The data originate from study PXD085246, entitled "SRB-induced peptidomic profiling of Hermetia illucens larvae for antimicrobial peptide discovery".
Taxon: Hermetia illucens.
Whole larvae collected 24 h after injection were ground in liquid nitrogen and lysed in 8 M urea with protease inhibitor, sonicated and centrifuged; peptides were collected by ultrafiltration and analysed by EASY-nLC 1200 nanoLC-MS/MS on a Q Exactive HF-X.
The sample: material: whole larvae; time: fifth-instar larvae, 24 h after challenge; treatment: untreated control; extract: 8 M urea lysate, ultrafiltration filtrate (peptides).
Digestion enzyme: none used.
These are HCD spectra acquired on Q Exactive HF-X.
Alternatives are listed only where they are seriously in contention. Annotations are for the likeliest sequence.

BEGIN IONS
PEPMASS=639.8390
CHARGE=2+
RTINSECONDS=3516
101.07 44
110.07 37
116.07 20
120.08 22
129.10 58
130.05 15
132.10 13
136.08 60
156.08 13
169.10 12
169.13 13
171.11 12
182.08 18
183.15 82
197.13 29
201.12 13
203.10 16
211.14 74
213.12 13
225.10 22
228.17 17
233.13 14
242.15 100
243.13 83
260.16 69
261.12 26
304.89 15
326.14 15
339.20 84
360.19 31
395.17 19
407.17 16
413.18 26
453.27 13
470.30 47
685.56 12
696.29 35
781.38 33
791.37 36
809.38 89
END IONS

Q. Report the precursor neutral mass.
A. The neutral mass is 1277.663 Da, from (m/z − 1.00728) × 2.

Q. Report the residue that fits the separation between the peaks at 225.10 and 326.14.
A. The spacing comes out at 101.04. That corresponds to threonine (T), residue mass 101.05.

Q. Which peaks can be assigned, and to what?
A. {"y2-H2O": 242.15, "b8": 809.38, "int. PIQ": 339.20, "y2-NH3": 243.13, "y2": 260.16, "y4": 470.30, "immonium Q": 101.07, "immonium H": 110.07, "b8-H2O": 791.37, "b7": 696.29, "a8": 781.38, "b4": 413.18, "b2": 225.10, "b4-H2O": 395.17, "b3": 326.14, "y4-NH3": 453.27, "y1": 132.10}

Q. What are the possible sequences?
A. SHTSPEGIPIQL
Assignment confidence: 99%

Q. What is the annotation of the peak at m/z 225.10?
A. Identity of m/z 225.10: b2 - the first 2 residues (SH), charge 1+.

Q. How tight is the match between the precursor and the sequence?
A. Referenced to the computed m/z of 639.8381, the error is +1.5 ppm.

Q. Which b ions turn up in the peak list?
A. b2, b3, b4, b7 and b8.

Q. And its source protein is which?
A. Uncharacterized protein (HERILL_LOCUS13176, A0A7R8YZ13), residues 70 to 81; the same sequence is also encoded elsewhere (other genes: 1).